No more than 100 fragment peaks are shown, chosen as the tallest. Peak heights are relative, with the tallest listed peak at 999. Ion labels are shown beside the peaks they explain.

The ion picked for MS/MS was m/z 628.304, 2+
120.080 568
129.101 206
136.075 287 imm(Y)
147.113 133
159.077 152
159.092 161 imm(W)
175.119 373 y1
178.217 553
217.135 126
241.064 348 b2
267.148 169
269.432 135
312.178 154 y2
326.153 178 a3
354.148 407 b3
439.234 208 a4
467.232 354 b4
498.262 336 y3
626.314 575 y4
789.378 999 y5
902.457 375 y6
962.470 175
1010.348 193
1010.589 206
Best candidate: C[Pyro-carbamidomethyl]PLLYQWHR (likely, 75%) or another sequence or form (unlikely, 25%)

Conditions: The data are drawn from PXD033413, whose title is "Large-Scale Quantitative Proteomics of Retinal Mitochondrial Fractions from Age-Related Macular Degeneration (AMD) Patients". The sample is from Homo sapiens. Experimental condition: material: retinal pigment epithelium, organelle-enriched fraction; clinical group: no AMD (Minnesota Grading System stage 1). Peptides were generated by digestion with trypsin. Spectra from Orbitrap Fusion Lumos.